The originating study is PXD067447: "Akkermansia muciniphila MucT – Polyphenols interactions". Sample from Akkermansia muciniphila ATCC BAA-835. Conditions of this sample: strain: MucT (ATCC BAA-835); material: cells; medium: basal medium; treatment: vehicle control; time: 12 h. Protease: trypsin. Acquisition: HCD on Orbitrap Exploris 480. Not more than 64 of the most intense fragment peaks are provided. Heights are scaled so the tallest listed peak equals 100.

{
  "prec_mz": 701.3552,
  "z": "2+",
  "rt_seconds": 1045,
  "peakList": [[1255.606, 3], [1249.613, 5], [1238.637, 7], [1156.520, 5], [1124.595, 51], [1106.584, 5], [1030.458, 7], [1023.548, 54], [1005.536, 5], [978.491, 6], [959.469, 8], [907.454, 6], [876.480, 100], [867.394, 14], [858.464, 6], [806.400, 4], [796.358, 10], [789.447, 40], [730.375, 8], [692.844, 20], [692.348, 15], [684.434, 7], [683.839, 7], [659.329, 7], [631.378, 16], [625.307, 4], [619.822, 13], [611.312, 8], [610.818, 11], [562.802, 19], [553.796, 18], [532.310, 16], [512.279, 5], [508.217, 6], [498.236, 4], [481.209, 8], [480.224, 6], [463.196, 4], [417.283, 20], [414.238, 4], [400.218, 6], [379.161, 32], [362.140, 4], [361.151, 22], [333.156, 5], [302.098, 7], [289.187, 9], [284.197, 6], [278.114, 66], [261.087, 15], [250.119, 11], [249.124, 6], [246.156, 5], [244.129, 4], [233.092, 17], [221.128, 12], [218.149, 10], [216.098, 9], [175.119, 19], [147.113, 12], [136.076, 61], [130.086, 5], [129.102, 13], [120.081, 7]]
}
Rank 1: YNTFSSAVDKAAK
Confidence in the match: 99%
Molecular formula: C62H96N16O21
Precursor error: +1.6 ppm
Cleavages seen: 11 of 12
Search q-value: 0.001
Protein: Small ribosomal subunit protein bS20 (rpsT, B2UM23)
Residues: 51-63
Cleavage: one end was not made by the enzyme
Stretches of unproven order: S6-A7
Peaks accounted for: imm. F (120.08), y1-H2O (129.10), y1-NH3 (130.09), imm. Y (136.08), y1 (147.11), internal-NT (216.10), y2 (218.15), internal-TF-CO (221.13), internal-DK (244.13), internal-TF (249.12), a2 (250.12), b2-NH3 (261.09), b2 (278.11), y3 (289.19), b3-H2O (361.15), b3 (379.16), internal-AVDK (414.24), y4 (417.28), b4-H2O (508.22), y10++ (512.28), y5 (532.31), y11-H2O++ (553.80), y11++ (562.80), y12-H2O++ (610.82), y12-NH3++ (611.31), y12++ (619.82), y6 (631.38), prec-H2O++ (692.35), prec-NH3++ (692.84), y8 (789.45), y9-H2O (858.46), y9 (876.48), y10-H2O (1005.54), y10 (1023.55), y11-H2O (1106.58), y11 (1124.60), y12 (1238.64), b12 (1255.61)